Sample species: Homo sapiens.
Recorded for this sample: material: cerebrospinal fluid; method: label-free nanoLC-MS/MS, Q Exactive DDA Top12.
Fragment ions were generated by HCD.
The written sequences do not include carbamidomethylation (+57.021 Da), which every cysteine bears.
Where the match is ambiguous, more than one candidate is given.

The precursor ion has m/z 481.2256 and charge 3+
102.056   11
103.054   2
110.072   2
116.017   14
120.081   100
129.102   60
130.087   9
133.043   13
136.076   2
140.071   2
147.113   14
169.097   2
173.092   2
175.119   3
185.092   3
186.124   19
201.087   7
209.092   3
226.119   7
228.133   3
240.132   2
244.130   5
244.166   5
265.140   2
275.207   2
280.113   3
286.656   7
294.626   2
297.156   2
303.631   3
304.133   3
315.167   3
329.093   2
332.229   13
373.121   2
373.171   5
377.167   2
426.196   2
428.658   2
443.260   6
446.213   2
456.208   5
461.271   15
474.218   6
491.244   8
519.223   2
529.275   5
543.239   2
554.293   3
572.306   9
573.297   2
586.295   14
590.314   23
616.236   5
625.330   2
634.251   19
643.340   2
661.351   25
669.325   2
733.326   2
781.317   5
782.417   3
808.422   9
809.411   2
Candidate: DKETCFAEEGKK
Reliability: secure
Calculated mass: 1440.6555 Da; From protein: Albumin (ALB, P02768); Organism: Homo sapiens; Measured neutral mass: 1440.655 Da; Order taken from the database: D1-K2
Fragment annotation: 120.081 -> F immonium; 129.102 -> y1-H2O; 661.351 -> y6; 590.314 -> y5; 634.251 -> b5; 186.124 -> int(GK); 461.271 -> y4; 147.113 -> y1; 332.229 -> y3; 133.043 -> C(cam) immonium; 102.056 -> E immonium; 130.087 -> y1-NH3; 808.422 -> y7; 572.306 -> y5-H2O; 226.119 -> b2-H2O; 201.087 -> int(AE); 286.656 -> y5-H2O++; 474.218 -> b4; 443.260 -> y4-H2O; 456.208 -> b4-H2O; 244.130 -> b2; 616.236 -> b5-H2O; 373.171 -> b3; 781.317 -> b6; 315.167 -> int(EGK); 173.092 -> int(AE-CO); 275.207 -> y2; 297.156 -> int(EGK-H2O); 643.340 -> y6-H2O; 519.223 -> int(KETC)